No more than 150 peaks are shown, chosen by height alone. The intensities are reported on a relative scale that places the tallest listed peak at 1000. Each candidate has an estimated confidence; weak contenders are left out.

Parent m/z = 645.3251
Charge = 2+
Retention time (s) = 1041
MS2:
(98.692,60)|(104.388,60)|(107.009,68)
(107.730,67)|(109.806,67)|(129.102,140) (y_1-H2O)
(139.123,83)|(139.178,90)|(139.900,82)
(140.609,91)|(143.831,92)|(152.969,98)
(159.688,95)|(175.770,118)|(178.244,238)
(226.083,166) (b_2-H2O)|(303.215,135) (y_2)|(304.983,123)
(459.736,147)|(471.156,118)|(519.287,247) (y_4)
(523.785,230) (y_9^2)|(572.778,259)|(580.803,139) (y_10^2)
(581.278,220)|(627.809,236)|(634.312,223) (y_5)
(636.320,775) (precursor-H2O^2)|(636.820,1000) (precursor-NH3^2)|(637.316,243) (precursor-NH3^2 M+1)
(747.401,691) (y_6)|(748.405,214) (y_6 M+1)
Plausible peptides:
- ENGNKLDSERK	very high, 99%
PTMs: none
Chemical formula: C51H88N18O21
Monoisotopic mass: 1288.6371 Da
Error: -1.2 ppm
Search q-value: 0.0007
Stretches of unproven order: G3-K5, S8-E9, R10-K11

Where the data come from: Species of origin: Prevotella intermedia ATCC 25611 = DSM 20706. Conditions of this sample: strain: ATCC 25611; medium: brain-heart infusion and tryptic soy broth with hemin, vitamin K and cysteine; time: 24 h growth. Proteins were subjected to digestion with trypsin. Measurements were performed with Orbitrap Fusion Lumos as the instrument.